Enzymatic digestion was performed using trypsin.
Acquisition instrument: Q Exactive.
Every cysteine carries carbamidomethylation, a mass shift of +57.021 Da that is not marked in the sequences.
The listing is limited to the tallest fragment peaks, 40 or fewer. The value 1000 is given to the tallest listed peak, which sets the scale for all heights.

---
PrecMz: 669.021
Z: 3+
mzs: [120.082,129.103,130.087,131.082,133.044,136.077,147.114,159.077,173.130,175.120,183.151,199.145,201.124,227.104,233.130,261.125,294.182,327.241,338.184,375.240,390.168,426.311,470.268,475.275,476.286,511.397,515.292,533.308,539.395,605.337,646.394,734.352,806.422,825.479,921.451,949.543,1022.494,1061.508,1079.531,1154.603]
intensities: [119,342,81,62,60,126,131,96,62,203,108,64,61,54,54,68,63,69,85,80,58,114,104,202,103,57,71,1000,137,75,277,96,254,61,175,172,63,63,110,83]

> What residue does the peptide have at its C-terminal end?
That is arginine (R).

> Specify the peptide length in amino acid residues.
Residue count: 20.

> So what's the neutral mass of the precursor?
2004.041 Da, from (m/z − 1.00728) × 3.

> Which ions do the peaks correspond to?
* 175.12 = y1
* 375.24 = y3
* 476.29 = y4
* 533.31 = y5
* 646.39 = y6
* 806.42 = y7
* 921.45 = y8
* 1022.49 = y9
* 1079.53 = y10
* 327.24 = b3
* 426.31 = b4
* 539.40 = b5
* 825.48 = b9
* 515.29 = y5-18
* 1061.51 = y10-18
* 511.40 = a5
* 131.08 = internal TG-28
* 159.08 = internal TG
* 173.13 = internal SI-28
* 199.15 = internal VV
* 201.12 = internal SI
* 133.04 = Imm-C(cam)

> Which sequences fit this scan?
- KVVVIGGGDTGTDCIGTSIR (0.99)

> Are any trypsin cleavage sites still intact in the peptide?
Number missed: 1, directly after K1.

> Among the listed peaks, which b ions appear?
b3, b4, b5 and b9.